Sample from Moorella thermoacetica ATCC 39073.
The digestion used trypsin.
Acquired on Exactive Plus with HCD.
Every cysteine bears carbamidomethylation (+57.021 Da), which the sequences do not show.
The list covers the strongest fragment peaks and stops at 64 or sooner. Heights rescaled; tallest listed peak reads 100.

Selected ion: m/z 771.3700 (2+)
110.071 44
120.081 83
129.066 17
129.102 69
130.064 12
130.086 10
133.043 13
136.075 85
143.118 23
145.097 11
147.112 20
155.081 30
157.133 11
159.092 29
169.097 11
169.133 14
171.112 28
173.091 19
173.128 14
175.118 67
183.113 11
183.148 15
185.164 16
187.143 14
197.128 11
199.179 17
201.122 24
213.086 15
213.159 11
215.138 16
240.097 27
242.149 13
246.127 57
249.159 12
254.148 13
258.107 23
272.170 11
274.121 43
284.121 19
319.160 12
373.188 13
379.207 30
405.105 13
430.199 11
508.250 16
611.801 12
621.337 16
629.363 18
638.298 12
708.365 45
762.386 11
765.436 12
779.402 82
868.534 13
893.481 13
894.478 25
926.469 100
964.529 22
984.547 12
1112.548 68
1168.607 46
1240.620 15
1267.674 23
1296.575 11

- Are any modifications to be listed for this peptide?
  None.

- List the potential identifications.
  #1 ATEQWFASIEGFR | secure, 99%

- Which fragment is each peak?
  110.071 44 ?
120.081 83 immonium F
129.066 17 ?
129.102 69 ?
130.064 12 ?
130.086 10 ?
133.043 13 ?
136.075 85 ?
143.118 23 ?
145.097 11 a2
147.112 20 ?
155.081 30 b2-H2O
157.133 11 ?
159.092 29 immonium W
169.097 11 ?
169.133 14 ?
171.112 28 ?
173.091 19 b2
173.128 14 int(SI-CO)
175.118 67 y1
183.113 11 int(SI-H2O)
183.148 15 ?
185.164 16 ?
187.143 14 ?
197.128 11 ?
199.179 17 ?
201.122 24 int(SI)
213.086 15 ?
213.159 11 ?
215.138 16 ?
240.097 27 int(EQ-H2O)
242.149 13 ?
246.127 57 ?
249.159 12 ?
254.148 13 ?
258.107 23 int(EQ)
272.170 11 ?
274.121 43 ?
284.121 19 b3-H2O
319.160 12 ?
373.188 13 ?
379.207 30 y3
405.105 13 ?
430.199 11 ?
508.250 16 y4
611.801 12 y10-H2O^2
621.337 16 y5
629.363 18 ?
638.298 12 ?
708.365 45 y6
762.386 11 ?
765.436 12 ?
779.402 82 y7
868.534 13 ?
893.481 13 ?
894.478 25 ?
926.469 100 y8
964.529 22 ?
984.547 12 ?
1112.548 68 y9
1168.607 46 ?
1240.620 15 ?
1267.674 23 ?
1296.575 11 ?

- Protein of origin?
  Isoleucine--tRNA ligase (ileS, Q2RK59), residues 408 to 420 (shared; other genes: 1).

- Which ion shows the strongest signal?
  m/z 926.469 is y8: the last 8 residues (FASIEGFR), charge 1+.